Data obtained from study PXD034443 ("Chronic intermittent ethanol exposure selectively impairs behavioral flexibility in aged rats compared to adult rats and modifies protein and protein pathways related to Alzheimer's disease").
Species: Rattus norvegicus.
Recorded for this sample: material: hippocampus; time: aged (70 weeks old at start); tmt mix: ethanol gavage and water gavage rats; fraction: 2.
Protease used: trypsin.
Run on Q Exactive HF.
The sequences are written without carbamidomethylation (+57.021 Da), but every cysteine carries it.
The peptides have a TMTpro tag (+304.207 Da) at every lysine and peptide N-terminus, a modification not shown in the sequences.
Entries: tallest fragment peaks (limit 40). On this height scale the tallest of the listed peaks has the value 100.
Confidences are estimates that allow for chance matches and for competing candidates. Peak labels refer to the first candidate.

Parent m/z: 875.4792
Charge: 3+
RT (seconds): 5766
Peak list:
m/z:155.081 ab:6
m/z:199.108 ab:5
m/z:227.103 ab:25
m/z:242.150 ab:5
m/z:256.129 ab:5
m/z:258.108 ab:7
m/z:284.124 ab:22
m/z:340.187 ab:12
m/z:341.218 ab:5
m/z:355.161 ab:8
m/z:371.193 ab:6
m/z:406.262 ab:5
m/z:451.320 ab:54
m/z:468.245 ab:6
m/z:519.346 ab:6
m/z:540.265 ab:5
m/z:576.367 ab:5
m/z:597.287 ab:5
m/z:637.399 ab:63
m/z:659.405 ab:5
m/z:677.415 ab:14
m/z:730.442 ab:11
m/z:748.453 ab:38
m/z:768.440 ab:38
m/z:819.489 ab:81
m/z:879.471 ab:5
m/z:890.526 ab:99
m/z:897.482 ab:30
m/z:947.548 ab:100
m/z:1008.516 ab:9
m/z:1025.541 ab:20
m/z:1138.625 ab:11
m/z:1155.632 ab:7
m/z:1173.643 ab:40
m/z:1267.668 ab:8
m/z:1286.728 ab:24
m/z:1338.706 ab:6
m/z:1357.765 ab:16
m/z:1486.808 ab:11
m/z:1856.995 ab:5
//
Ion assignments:
451.320 y1+
637.399 y2+
768.440 y3+
897.482 y4+
1025.541 y5+
1138.625 y6+
1267.668 y7+
1338.706 y8+
406.262 b1+
519.346 b2+
576.367 b3+
677.415 b4+
748.453 b5+
819.489 b6+
890.526 b7+
947.548 b8+
1173.643 b10+
1286.728 b11+
1357.765 b12+
1486.808 b13+
1856.995 b16+
879.471 y4-H2O+
1008.516 y5-NH3+
659.405 b4-H2O+
730.442 b5-H2O+
1155.632 b10-H2O+
155.081 internal GP
199.108 internal PE-CO
227.103 internal PE
242.150 internal LQ
258.108 internal QE
284.124 internal GPE
340.187 internal PEL
355.161 internal AGPE
371.193 internal ELQ
540.265 internal PELAE
Assignment: TLGTAAAGPELAELQEMWK (99%)
Modifications: only the fixed ones
Monoisotopic mass: 2623.4177 Da
Precursor error: -0.7 ppm
Matched intensity: 98%
Bond coverage: 17 of 18
Taxon: Rattus norvegicus
Observed mass: 2623.416 Da